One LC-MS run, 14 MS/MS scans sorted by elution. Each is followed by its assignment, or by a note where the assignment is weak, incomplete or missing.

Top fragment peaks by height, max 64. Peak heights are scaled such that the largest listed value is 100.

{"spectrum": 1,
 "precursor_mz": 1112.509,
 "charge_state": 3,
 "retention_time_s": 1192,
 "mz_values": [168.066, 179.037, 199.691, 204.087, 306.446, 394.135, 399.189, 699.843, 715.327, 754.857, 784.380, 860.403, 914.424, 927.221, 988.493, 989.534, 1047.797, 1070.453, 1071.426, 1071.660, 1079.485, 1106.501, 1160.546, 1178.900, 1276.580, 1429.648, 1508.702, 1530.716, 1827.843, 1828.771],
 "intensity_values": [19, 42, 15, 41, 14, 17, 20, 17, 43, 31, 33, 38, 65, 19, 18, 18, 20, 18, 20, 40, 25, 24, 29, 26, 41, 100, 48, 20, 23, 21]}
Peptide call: VPQESKDPAEGNGAQPEATPGDGDKPEETQEK
Conf.: 60%
Fragment annotation: 1429.648: y13; 914.424: y17 2+; 1508.702: b15; 715.327: y13 2+; 1276.580: y25 2+; 860.403: y7; 784.380: b7; 754.857: b15 2+; 1160.546: y10; 1079.485: b22-H2O 2+; 1106.501: precursor-H2O 3+; 1827.843: y17; 1530.716: y14; 399.189: int PEAT; 988.493: y8

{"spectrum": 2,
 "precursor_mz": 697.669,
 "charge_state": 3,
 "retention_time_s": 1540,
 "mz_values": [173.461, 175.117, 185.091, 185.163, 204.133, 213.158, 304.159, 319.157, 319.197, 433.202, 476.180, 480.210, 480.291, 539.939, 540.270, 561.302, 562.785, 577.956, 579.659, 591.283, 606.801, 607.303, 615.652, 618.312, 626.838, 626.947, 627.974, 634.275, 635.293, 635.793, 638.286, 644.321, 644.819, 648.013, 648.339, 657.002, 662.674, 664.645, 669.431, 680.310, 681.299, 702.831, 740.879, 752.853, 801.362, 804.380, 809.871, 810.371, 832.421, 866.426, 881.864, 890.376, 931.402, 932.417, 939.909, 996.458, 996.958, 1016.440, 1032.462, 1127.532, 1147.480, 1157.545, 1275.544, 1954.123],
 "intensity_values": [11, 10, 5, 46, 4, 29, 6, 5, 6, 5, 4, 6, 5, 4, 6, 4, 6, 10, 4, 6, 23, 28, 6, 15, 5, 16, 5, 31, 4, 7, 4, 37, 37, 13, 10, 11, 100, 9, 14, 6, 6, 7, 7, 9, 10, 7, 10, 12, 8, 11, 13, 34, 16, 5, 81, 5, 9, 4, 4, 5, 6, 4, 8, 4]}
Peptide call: VIVC[+58.0055]NTKQDNNWGKEER
Conf.: 90%
Protein: Galectin-3 (Lgals3, P16110)
Fragment annotation: 939.909: y15 2+; 185.163: a2; 890.376: y14 2+; 213.158: b2; 626.947: y15 3+; 931.402: y15-NH3 2+; 618.312: y5; 881.864: y14-NH3 2+; 810.371: y13 2+ iso1; 801.362: y13-NH3 2+; 809.871: y13 2+; 175.117: y1; 996.958: y16 2+ iso1; 752.853: y12 2+; 664.645: y16 3+; 1275.544: y10; 804.380: y6; 635.793: b11-NH3 2+; 1147.480: y9; 304.159: y2; 433.202: y3; 996.458: y16 2+; 1032.462: y8; 638.286: y10 2+; 476.180: int VC[+58.0055]NT; 635.293: b11-H2O 2+; 561.302: y4

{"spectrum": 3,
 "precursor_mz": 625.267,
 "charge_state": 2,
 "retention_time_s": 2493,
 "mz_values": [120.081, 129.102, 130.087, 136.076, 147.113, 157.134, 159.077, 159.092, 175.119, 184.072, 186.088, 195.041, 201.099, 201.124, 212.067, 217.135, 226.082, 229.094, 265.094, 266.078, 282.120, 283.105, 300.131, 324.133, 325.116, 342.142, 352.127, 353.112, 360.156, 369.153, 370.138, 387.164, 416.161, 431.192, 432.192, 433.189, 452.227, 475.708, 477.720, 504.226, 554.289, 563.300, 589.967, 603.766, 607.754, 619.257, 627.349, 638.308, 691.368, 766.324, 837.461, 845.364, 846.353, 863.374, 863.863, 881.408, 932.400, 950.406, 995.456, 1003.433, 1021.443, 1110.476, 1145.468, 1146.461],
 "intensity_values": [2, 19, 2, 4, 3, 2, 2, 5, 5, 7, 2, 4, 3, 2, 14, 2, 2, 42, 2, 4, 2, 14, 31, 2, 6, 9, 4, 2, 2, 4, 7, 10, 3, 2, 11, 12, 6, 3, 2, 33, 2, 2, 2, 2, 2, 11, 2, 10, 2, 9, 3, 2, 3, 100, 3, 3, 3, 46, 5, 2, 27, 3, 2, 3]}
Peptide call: NNASPFDAPC[+58.0055]R
Conf.: 90%
Protein: Transmembrane 9 superfamily member 1 (Tm9sf1, Q9DBU0)
Fragment annotation: 863.374: y7; 950.406: y8; 229.094: b2; 504.226: y4; 300.131: b3; 1021.443: y9; 283.105: b3-NH3; 212.067: b2-NH3; 433.189: y3; 432.192: y7 2+; 619.257: y5; 387.164: b4; 766.324: y6; 370.138: b4-NH3; 175.119: y1; 369.153: b4-H2O; 201.099: a2; 475.708: y8 2+; 846.353: y7-NH3; 416.161: y3-NH3; 932.400: y8-H2O; 360.156: int PFD; 186.088: int NA; 845.364: y7-H2O; 282.120: b3-H2O; 431.192: int PFDA; 120.081: Imm-F; 159.077: int AS; 1003.433: y9-H2O

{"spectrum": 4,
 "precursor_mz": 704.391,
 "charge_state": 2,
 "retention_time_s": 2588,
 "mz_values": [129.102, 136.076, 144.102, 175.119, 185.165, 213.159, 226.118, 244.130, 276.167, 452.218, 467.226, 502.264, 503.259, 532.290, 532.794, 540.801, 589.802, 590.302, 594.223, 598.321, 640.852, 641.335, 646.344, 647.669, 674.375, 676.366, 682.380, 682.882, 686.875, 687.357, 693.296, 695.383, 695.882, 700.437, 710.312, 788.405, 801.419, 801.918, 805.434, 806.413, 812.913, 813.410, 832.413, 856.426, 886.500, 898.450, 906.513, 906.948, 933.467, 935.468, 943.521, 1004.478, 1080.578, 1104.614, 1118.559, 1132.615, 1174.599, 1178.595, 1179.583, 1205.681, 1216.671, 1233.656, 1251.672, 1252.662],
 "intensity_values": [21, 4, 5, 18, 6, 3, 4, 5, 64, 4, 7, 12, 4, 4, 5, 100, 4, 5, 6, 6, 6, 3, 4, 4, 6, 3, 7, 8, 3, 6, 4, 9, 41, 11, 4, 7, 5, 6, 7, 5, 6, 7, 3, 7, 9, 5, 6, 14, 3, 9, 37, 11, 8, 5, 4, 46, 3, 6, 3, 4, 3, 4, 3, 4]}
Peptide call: VLDKFFRPETR
Conf.: 99%
Protein: 3 beta-hydroxysteroid dehydrogenase/Delta 5-->4-isomerase type 6 (Hsd3b6, O35469)
Residues the ladder does not order: V1-L2, K4-F5, F6-R7, P8-E9
Fragment annotation: 540.801: y8 2+; 276.167: y2; 1132.615: b9; 695.882: precursor-NH3 2+; 175.119: y1; 502.264: y4; 935.468: y7-NH3; 695.383: precursor-H2O 2+; 1080.578: y8; 805.434: y6; 788.405: y6-NH3; 906.513: b7; 598.321: y9 2+; 185.165: a2; 1178.595: y9-NH3; 590.302: y9-NH3 2+ iso1; 532.794: y8-NH3 2+ iso1; 244.130: int DK; 1104.614: a9; 532.290: y8-NH3 2+; 589.802: y9-NH3 2+; 646.344: y10-NH3 2+; 503.259: y4 iso1; 1205.681: a10; 1233.656: b10; 213.159: b2; 1179.583: y9-NH3 iso1; 641.335: y5-NH3

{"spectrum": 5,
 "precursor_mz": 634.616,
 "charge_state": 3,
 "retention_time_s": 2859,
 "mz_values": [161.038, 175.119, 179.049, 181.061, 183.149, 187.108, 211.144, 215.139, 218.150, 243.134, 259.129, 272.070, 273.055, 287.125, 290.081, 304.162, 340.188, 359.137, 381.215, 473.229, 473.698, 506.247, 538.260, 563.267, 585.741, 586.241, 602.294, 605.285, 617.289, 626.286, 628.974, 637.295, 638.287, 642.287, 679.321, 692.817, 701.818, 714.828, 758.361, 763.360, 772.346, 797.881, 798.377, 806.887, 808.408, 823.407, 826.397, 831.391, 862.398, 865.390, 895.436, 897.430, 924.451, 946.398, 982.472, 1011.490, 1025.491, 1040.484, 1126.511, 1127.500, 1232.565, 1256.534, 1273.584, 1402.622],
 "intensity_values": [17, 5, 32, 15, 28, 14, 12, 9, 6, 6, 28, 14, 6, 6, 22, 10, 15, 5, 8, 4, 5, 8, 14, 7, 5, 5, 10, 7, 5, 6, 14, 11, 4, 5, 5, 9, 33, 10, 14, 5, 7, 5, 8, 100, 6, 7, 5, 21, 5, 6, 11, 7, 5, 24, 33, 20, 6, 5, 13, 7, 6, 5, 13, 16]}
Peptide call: C[+58.0055]QPIEFDSTGNRDYAK
Conf.: 90%
Protein: Integrin alpha-V (Itgav, P43406)
Fragment annotation: 806.887: y14 2+; 701.818: y12 2+; 183.149: int PI-CO; 290.081: b2; 1011.490: y9; 1402.622: y12; 340.188: int PIE; 272.070: b2-H2O; 538.260: y14 3+; 758.361: y13 2+; 1273.584: y11; 1126.511: y10; 211.144: int PI; 637.295: y11 2+; 215.139: int IE-CO; 692.817: y12-H2O 2+; 506.247: y9 2+; 381.215: y3; 798.377: y14-NH3 2+; 1127.500: y10 iso1; 823.407: y7; 218.150: y2; 243.134: int IE; 273.055: b2-NH3; 797.881: y14-H2O 2+; 359.137: a3; 924.451: y8; 862.398: y15-NH3 2+

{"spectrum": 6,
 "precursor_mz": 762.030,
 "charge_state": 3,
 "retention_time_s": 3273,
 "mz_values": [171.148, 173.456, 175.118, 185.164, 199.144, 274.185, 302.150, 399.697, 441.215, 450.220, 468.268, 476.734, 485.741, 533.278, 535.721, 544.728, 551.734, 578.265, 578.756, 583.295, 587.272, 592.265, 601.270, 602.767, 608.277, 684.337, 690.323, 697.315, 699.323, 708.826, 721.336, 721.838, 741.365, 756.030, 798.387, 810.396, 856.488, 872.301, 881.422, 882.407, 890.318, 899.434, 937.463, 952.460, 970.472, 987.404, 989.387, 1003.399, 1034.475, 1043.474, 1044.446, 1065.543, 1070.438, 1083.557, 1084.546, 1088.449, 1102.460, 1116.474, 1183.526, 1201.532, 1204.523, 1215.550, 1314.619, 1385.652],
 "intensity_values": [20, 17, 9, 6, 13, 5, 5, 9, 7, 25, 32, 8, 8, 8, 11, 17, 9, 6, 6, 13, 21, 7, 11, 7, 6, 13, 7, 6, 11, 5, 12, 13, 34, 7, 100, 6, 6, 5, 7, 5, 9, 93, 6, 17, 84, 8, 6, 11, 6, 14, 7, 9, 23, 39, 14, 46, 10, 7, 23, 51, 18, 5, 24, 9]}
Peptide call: VVC[+58.0055]FNHDNTLLATGGTDGHVR
Conf.: 90%
Protein: Guanine nucleotide-exchange factor SEC12 (Preb, Q9WUQ2)
Fragment annotation: 798.387: y8; 899.434: y9; 970.472: y10; 1201.532: b10; 1088.449: b9; 1083.557: y11; 741.365: y7; 468.268: y4; 450.220: y9 2+; 1314.619: b11; 1183.526: b10-H2O; 1070.438: b9-H2O; 171.148: a2; 544.728: b9 2+; 952.460: y10-H2O; 1084.546: y11 iso1; 1043.474: y19 2+; 684.337: y6; 583.295: y5; 199.144: b2; 535.721: b9-H2O 2+; 601.270: b10 2+; 1065.543: y11-H2O; 1385.652: b12; 175.118: y1; 399.697: y8 2+; 476.734: y10-H2O 2+; 485.741: y10 2+; 987.404: b8; 533.278: y11-H2O 2+; 592.265: b10-H2O 2+; 756.030: precursor-H2O 3+; 881.422: y9-H2O; 441.215: y9-H2O 2+; 1034.475: y19-H2O 2+; 882.407: y9-NH3; 274.185: y2

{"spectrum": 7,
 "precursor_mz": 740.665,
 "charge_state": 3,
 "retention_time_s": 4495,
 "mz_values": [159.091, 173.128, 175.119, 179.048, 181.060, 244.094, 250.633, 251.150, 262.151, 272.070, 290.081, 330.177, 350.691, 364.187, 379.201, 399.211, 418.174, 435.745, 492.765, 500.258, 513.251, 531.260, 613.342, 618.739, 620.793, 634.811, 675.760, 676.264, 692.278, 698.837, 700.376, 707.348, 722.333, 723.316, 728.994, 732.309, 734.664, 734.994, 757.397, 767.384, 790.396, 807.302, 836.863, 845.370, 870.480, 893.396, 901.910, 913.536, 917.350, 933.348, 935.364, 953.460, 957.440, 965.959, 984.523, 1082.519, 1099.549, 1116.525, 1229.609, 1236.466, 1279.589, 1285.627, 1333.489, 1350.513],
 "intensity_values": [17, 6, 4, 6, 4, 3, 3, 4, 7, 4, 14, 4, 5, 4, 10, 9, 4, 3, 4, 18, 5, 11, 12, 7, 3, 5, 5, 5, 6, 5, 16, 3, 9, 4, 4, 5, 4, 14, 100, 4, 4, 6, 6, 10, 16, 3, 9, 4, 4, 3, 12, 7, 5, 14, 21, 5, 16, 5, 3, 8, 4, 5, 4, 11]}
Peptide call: C[+58.0055]QKIC[+58.0055]DQWDNLGSLTHSR
Conf.: 90%
Protein: Alpha-actinin-4 (Actn4, P57780)
Fragment annotation: 757.397: y7; 984.523: y9; 500.258: y4; 159.091: Imm-W; 1099.549: y10; 700.376: y6; 870.480: y8; 965.959: y16 2+; 734.994: precursor-NH3 3+; 290.081: b2; 935.364: b7; 613.342: y5; 531.260: b4; 1350.513: b10; 379.201: y7 2+; 845.370: y14 2+; 901.910: y15 2+; 399.211: y3; 1236.466: b9; 262.151: y2; 618.739: b9 2+; 807.302: b6; 692.278: b5; 836.863: y14-NH3 2+; 676.264: b10 2+ iso1; 957.440: y16-NH3 2+; 350.691: y6 2+; 634.811: y11-NH3 2+; 1082.519: y10-NH3; 513.251: b4-H2O; 675.760: b10 2+; 698.837: y12-NH3 2+; 1285.627: y11; 734.664: precursor-H2O 3+; 418.174: b3; 272.070: b2-H2O; 175.119: y1; 917.350: b7-H2O; 492.765: y9 2+; 1333.489: b10-NH3; 250.633: y4 2+; 893.396: y15-NH3 2+; 707.348: y12 2+; 435.745: y8 2+; 244.094: int DQ

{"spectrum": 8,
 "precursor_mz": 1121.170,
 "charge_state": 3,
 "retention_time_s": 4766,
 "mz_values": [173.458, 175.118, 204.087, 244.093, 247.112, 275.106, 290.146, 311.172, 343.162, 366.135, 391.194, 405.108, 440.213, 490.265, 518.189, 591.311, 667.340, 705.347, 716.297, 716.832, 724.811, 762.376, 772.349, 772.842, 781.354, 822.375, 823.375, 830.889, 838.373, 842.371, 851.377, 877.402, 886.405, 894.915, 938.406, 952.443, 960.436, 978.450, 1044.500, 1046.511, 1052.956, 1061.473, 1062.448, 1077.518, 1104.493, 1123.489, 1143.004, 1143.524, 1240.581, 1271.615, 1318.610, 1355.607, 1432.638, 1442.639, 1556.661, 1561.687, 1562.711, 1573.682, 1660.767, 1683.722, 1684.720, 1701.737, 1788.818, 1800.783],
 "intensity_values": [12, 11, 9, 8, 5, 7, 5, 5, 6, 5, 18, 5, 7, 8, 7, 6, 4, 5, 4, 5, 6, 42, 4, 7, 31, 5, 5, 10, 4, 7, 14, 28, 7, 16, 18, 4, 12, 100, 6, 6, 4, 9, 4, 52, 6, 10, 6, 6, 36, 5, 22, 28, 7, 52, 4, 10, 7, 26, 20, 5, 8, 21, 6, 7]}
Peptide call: IC[+58.0055]ENPVHSPSPVNEVQMSDYVTDGNTVTDR
Conf.: 90%
Protein: Tissue factor pathway inhibitor (Tfpi, O54819)
Fragment annotation: 978.450: y9; 1077.518: y10; 1442.639: y13; 762.376: y7; 1240.581: y11; 781.354: b14 2+; 877.402: y8; 1355.607: y12; 1573.682: y14; 1318.610: b12; 1701.737: y15; 1660.767: b15; 391.194: y3; 938.406: b8; 894.915: b16 2+; 851.377: b7; 960.436: b17 2+; 175.118: y1; 1561.687: b14; 830.889: b15 2+; 1061.473: b19 2+; 490.265: y4; 1684.720: y15-NH3; 244.093: int EN; 1562.711: b14 iso1; 842.371: y15-H2O 2+; 772.842: b14-NH3 2+; 275.106: b2; 518.189: b4; 886.405: b16-NH3 2+; 440.213: int ENPV; 343.162: int VNE; 591.311: y5; 1143.524: b20 2+ iso1; 1143.004: b20 2+; 1788.818: b16; 705.347: y6; 311.172: int NPV; 716.832: b13 2+; 823.375: a7; 405.108: int C[+58.0055]EN; 822.375: b15-NH3 2+; 1683.722: y15-H2O; 366.135: int SDY; 247.112: a2; 290.146: y2; 1556.661: y14-NH3; 772.349: b14-H2O 2+; 1052.956: b19-NH3 2+; 667.340: int PVNEVQ

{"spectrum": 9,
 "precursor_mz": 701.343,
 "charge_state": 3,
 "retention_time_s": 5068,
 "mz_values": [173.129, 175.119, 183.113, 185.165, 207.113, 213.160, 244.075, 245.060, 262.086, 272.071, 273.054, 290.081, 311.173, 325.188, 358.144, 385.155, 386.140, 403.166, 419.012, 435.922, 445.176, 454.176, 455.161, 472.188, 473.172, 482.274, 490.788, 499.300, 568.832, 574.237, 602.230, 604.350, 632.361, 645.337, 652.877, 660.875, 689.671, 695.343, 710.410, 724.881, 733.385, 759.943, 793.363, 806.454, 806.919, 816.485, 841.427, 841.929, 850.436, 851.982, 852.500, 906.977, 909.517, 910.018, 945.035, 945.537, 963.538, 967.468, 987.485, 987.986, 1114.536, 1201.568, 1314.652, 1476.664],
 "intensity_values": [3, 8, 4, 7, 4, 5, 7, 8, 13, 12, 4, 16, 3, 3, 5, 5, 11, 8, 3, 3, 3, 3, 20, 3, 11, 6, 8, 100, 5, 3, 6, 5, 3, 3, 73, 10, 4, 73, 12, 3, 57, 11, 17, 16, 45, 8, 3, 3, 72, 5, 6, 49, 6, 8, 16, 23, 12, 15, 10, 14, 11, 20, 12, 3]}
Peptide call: QC[+58.0055]LSFC[+58.0055]PAGVPIRDPNIR
Conf.: 90%
Protein: Lymphocyte antigen 6C1 (Ly6c1, P0CW02)
Fragment annotation: 499.300: y4; 695.343: precursor-H2O 3+; 652.877: y12 2+; 850.436: y15 2+; 733.385: y13 2+; 906.977: y16 2+; 806.919: y14 2+; 793.363: b14-H2O 2+; 290.081: b2; 987.986: y17 2+ iso1; 262.086: a2; 272.071: b2-H2O; 963.538: y8-NH3; 473.172: b4-NH3; 386.140: b3-NH3; 987.485: y17 2+; 403.166: b3; 490.788: y8 2+; 175.119: y1; 482.274: y4-NH3; 568.832: y10 2+; 604.350: y11 2+; 385.155: b3-H2O; 273.054: b2-NH3; 472.188: b4-H2O; 841.929: y15-NH3 2+; 841.427: y15-H2O 2+; 325.188: int PNI

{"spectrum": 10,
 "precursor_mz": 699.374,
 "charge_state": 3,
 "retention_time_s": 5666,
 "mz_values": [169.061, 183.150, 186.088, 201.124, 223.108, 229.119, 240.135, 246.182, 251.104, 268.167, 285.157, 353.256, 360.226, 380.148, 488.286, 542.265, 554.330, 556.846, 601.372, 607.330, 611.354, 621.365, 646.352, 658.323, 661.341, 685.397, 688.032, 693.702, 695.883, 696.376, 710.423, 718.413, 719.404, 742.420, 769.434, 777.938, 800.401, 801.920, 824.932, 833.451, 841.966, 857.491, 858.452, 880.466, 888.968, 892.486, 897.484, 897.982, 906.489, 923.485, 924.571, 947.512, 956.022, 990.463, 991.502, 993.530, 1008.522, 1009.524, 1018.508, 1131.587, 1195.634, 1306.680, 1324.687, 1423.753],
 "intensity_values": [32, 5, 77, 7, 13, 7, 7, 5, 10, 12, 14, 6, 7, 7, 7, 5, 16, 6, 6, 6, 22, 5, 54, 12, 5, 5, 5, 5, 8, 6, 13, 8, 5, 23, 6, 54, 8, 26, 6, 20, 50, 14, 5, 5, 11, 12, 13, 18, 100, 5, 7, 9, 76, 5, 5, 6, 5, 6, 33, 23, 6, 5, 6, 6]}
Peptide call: GQVEQANQELRELIQNVK
Conf.: 99%
Protein: Laminin subunit beta-2 (Lamb2, Q61292)
Residues the ladder does not order: G1-Q2, L10-L13, V17-K18
Fragment annotation: 906.489: y15 2+; 186.088: b2; 956.022: y16 2+; 777.938: y13 2+; 841.966: y14 2+; 169.061: b2-NH3; 742.420: y12 2+; 833.451: y14-NH3 2+; 897.982: y15-NH3 2+; 285.157: b3; 897.484: y15-H2O 2+; 947.512: y16-NH3 2+; 229.119: int VE; 360.226: y3; 488.286: y4; 201.124: int VE-CO; 601.372: y5; 556.846: y9 2+; 693.702: precursor-NH3 3+; 542.265: b5; 246.182: y2; 685.397: y11 2+; 621.365: y10 2+

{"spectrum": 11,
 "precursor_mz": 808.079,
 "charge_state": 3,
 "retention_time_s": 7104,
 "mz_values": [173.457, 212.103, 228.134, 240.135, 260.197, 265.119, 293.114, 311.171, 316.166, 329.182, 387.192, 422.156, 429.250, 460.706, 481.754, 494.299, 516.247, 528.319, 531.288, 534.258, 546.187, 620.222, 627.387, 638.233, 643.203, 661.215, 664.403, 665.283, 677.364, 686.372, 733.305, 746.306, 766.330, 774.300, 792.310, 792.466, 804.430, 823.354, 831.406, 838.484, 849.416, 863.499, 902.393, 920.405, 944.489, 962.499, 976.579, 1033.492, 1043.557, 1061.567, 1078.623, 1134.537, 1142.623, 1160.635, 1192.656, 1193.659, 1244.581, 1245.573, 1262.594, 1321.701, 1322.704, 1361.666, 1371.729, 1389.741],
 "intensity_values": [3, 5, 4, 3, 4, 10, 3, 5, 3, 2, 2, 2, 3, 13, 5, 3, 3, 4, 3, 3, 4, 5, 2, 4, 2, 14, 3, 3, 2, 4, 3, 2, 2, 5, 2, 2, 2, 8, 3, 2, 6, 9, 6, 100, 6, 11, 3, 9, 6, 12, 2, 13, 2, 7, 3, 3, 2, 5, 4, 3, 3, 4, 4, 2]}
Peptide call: EKEFPFALVVQTLPGTC[+58.0055]EDLK
Conf.: 90%
Protein: Alpha-2-macroglobulin-P (A2m, Q6GQT1)
Fragment annotation: 920.405: y8; 661.215: int PGTC[+58.0055]ED; 1134.537: y10; 460.706: y8 2+; 1061.567: b9; 962.499: b8; 1033.492: y9; 823.354: y7; 1160.635: b10; 1043.557: b9-H2O; 902.393: y8-H2O; 944.489: b8-H2O; 849.416: b7; 1245.573: y11-NH3; 481.754: b8 2+; 311.171: int VQT-H2O; 1361.666: y12; 228.134: int VQ; 528.319: int PFALV; 260.197: y2; 686.372: b12-H2O 2+; 1371.729: b12-H2O; 546.187: int PGTC[+58.0055]E; 1262.594: y11; 429.250: int PFAL; 531.288: b9 2+; 316.166: int PFA; 516.247: b4-H2O; 240.135: b2-H2O; 831.406: b7-H2O; 534.258: b4; 665.283: y5; 766.330: y6; 1389.741: b12; 627.387: int PFALVV; 1142.623: b10-H2O; 387.192: b3; 329.182: int VQT; 1244.581: y11-H2O

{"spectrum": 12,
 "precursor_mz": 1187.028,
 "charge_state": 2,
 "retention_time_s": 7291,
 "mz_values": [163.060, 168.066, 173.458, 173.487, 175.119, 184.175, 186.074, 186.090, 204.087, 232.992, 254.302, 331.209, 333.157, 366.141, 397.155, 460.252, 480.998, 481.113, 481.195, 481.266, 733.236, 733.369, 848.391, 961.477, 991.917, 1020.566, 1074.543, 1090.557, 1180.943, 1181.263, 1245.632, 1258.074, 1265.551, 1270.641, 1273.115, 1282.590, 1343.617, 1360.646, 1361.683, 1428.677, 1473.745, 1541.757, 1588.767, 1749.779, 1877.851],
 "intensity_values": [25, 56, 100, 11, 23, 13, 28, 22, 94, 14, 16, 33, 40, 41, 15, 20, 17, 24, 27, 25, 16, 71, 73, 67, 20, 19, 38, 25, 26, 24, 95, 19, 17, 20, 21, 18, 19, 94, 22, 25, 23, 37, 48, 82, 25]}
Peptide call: GQFYQC[+58.0055]DLDGNLLDSWEGVR
Conf.: 90%
Protein: WD repeat-containing protein 26 (Wdr26, Q8C6G8)
Fragment annotation: 1245.632: y11; 1360.646: y12; 1749.779: y15; 848.391: y7; 733.369: y6; 961.477: y8; 1588.767: y14; 333.157: b3; 1074.543: y9; 331.209: y3; 1877.851: y16; 1473.745: y13; 175.119: y1; 186.090: b2; 460.252: y4; 1343.617: y12-NH3

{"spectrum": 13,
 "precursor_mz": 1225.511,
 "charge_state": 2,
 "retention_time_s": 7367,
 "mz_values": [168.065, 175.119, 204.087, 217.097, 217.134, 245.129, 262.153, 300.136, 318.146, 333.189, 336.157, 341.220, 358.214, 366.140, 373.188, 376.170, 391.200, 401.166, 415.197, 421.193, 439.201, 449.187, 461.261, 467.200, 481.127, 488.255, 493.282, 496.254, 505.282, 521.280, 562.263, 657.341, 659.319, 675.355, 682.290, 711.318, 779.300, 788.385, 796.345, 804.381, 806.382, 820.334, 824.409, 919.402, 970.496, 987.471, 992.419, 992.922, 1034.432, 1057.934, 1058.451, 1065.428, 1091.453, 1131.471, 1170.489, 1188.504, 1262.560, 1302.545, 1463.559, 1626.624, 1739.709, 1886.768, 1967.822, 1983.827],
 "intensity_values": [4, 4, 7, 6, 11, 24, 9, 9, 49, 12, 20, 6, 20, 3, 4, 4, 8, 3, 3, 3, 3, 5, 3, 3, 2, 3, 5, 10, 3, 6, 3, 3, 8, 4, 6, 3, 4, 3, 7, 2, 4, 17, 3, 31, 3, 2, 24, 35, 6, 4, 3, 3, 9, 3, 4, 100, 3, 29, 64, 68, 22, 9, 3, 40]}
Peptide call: FSTMPFLYC[+58.0055]NPGDVC[+58.0055]YYASR
Conf.: 90%
Protein: Collagen alpha-2(IV) chain (Col4a2, P08122)
Fragment annotation: 1188.504: y10; 1626.624: y13; 1463.559: y12; 318.146: b3-H2O; 1983.827: y16; 992.922: y16 2+ iso1; 919.402: y7; 1302.545: y11; 245.129: y2-NH3; 992.419: y16 2+; 1739.709: y14; 358.214: int PFL; 336.157: b3; 820.334: y6; 333.189: y3; 496.254: y4; 1886.768: y15; 262.153: y2; 1091.453: y9; 659.319: y5; 796.345: int PFLYC[+58.0055]N; 682.290: int PFLYC[+58.0055]; 521.280: int PFLY; 1034.432: y8; 217.097: b2-H2O; 449.187: b4-H2O; 175.119: y1; 1057.934: y17 2+; 376.170: int MPF; 1170.489: y10-H2O; 467.200: b4; 1058.451: y17 2+ iso1; 439.201: a4; 824.409: b7; 711.318: b6; 987.471: b8

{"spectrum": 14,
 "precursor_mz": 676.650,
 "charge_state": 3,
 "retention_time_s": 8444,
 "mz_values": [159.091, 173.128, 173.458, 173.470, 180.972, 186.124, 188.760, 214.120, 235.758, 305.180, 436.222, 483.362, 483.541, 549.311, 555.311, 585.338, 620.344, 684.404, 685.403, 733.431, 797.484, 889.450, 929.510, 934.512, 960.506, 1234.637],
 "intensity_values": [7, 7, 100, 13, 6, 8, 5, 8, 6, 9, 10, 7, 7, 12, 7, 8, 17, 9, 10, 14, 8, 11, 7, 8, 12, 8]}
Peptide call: ADC[+58.0055]TITMADSDLLALMTGK
Conf.: 90%
Protein: Sterol carrier protein 2 (Scp2, P32020)
Fragment annotation: 620.344: y6; 733.431: y7; 549.311: y5; 436.222: y4; 305.180: y3; 186.124: y2-H2O; 1234.637: y12

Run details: The sample comes from Mus musculus. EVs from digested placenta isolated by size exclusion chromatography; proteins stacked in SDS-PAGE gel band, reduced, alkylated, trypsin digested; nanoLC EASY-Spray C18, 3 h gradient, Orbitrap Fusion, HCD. Experimental condition: material: placental extracellular vesicles; time: embryonic day 10.5; extract: size exclusion chromatography EVs, gel band. The sample was digested using trypsin. Run on Orbitrap Fusion.